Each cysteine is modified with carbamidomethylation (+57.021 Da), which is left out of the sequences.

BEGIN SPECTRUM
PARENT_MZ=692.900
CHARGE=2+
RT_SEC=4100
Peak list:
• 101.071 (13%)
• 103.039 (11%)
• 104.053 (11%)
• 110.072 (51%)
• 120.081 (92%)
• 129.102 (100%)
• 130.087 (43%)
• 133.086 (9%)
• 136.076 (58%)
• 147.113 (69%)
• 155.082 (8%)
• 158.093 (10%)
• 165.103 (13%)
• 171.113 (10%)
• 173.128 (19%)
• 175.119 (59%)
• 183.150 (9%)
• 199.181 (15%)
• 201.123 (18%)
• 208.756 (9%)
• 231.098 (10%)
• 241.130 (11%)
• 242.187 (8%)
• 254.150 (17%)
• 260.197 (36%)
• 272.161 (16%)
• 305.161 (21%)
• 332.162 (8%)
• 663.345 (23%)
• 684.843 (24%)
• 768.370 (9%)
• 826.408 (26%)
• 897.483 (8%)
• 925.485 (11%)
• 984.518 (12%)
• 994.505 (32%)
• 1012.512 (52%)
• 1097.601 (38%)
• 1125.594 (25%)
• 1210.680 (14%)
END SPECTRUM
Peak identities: 147.113: y1, 260.197: y2, 663.345: b5, 826.408: b6, 925.485: b7, 1012.512: b8, 1125.594: b9, 129.102: y1-H2O, 130.087: y1-NH3, 242.187: y2-H2O, 241.130: b2-NH3, 994.505: b8-H2O, 897.483: a7, 984.518: a8, 1097.601: a9, 136.076: Y immonium
Match: TRYEIYVSILK
How sure: 99%
PTMs: none
Formula: C65H105N15O18
Calculated mass: 1383.7762 Da
Intensity explained: 54%
Bond coverage: 6 of 10
Measured neutral mass: 1383.785 Da

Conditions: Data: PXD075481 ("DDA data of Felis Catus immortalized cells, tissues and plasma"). This sample is of Felis catus origin. Protease for the digest: trypsin. The peptide ions were fragmented by HCD; the mass spectrometer was Q Exactive HF.